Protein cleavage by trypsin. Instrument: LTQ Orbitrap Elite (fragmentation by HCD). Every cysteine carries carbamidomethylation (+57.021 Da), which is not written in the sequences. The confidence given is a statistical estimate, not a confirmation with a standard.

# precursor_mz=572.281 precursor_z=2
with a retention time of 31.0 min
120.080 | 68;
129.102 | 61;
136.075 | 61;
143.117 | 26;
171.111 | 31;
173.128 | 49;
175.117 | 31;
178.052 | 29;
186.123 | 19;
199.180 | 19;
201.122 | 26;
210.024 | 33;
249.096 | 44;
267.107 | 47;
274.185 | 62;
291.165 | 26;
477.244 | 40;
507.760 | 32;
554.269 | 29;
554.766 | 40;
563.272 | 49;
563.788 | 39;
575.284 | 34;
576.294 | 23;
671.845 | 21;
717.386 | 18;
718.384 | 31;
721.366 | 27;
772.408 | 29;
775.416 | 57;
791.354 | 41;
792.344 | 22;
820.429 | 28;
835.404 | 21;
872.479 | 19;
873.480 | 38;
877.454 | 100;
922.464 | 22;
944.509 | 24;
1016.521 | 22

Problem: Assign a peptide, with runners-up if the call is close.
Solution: {"EHGPFVWSGK": "99%"}

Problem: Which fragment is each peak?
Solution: 877.454 [y8], 120.080 [immonium F], 129.102 [y1-H2O], 563.272 [precursor-H2O^2], 267.107 [b2], 249.096 [b2-H2O], 477.244 [y4], 507.760 [y9^2], 820.429 [y7], 291.165 [y3], 186.123 [y2-H2O]

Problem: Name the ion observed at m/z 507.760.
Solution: The m/z 507.760 peak is y9^2, meaning the last 9 residues (HGPFVWSGK), charge 2+.

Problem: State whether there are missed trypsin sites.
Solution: The peptide contains none.

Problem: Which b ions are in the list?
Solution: b2.